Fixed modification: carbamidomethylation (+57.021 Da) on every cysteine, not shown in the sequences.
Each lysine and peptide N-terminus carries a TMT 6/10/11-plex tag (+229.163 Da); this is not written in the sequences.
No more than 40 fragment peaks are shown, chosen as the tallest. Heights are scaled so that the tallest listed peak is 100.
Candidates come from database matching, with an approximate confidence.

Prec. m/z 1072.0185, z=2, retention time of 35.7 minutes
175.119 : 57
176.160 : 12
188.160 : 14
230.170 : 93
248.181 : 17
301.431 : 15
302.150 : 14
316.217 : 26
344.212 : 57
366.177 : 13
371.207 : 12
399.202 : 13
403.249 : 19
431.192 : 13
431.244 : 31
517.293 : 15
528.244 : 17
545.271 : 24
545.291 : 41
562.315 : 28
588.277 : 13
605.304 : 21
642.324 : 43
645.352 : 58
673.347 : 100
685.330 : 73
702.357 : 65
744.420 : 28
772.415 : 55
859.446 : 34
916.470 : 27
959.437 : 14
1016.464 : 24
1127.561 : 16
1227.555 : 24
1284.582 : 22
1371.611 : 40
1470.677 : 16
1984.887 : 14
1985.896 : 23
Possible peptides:
#1 NSNQVSGPNGPCPPGFER | 0.99
Formula: C87[13C]4H140N27[15N]O30S
Monoisotopic mass: 2142.0115 Da
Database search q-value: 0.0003
Source protein: Latent-transforming growth factor beta-binding protein 4 (Ltbp4, Q8K4G1)
Protein positions: 332-349
Protein's organism: Mus musculus
Precursor neutral mass: 2142.022 Da
Interpreted peaks: y1 (175.119); tag ion (230.170); internal-PGF (302.150); a1 (316.217); b1 (344.212); internal-PNGP (366.177); internal-PPGF (399.202); a2 (403.249); internal-PGFE (431.192); b2 (431.244); a3 (517.293); internal-PPGFE (528.244); b3 (545.291); y5-NH3 (588.277); y5 (605.304); a4 (645.352); b4 (673.347); y6-NH3 (685.330); y6 (702.357); a5 (744.420); b5 (772.415); b6 (859.446); b7 (916.470); y8 (959.437); y9 (1016.464); b9 (1127.561); y11 (1227.555); y12 (1284.582); y13 (1371.611); y14 (1470.677)

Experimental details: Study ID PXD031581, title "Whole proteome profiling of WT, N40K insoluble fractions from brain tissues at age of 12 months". Species: Mus musculus. The sample: run type: fraction series; material: hippocampus; time: 12 months of age; extract: RIPA-insoluble fraction (8 M urea, 2% SDS); tmt mix: wild type and N40K transgenic; fraction: 29. Protease for the digest: trypsin. Which instrument and fragmentation? Q Exactive HF and HCD.